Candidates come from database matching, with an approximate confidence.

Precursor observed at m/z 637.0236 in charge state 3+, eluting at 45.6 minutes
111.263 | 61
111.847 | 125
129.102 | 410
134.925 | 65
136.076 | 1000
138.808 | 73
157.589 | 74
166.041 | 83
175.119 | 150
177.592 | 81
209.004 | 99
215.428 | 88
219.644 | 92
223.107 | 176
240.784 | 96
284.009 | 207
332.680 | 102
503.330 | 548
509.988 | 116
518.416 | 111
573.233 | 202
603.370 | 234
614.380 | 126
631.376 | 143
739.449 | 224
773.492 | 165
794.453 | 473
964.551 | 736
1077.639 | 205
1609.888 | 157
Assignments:
136.076	immonium Y
175.119	y(1)
503.330	y(4)
573.233	b(6)-H2O
603.370	y(10)++
794.453	y(6)
964.551	y(8)
1077.639	y(9)
Best hit: [-17.0265]-QASYGTIKIGIYQSLKR, good
Matched intensity: 55%
Bond coverage: 6 of 16
Protein match: Brain mitochondrial carrier protein 1 (SLC25A14, O95258)
Residues: 114-130
Species: Homo sapiens
Neutral mass: 1908.049 Da

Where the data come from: Taxon: Homo sapiens. Digested with trypsin. Fragmentation by HCD.